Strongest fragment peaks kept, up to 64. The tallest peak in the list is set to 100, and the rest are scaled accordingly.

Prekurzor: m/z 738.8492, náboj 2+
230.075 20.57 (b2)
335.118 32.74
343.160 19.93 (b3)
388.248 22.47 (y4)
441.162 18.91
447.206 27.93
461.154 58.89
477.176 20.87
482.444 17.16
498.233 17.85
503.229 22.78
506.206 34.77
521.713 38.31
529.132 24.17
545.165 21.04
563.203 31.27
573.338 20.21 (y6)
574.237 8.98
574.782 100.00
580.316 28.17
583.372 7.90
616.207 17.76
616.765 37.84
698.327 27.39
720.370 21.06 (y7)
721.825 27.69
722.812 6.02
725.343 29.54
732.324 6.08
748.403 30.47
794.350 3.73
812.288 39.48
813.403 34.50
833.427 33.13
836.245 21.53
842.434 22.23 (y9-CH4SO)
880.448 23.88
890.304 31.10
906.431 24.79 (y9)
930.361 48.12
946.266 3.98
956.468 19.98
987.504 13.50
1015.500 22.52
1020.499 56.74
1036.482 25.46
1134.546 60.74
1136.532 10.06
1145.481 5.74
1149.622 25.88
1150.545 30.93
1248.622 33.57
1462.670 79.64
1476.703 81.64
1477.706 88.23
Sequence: DNLNNDAM[Oxidation]NAVAAK - strong
PTMs: oxidation on M8
Chemical formula: C58H97N19O24S
Calculated mass: 1475.6675 Da
Mass error: +11.1 ppm
Share of listed intensity explained: 9%
Backbone bonds with an ion: 6 of 13
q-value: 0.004
Protein match: Short-chain dehydrogenase (BKM63_01755, A0A1J7BZ92)
Neutral mass: 1475.684 Da
Order taken from the database: D1-N2, D6-A7, N9-A10, V11-K14

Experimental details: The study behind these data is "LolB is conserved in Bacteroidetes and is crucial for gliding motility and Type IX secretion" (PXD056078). The sample derives from Flavobacterium johnsoniae. Proteolytic enzyme: trypsin. MS instrument: timsTOF Pro.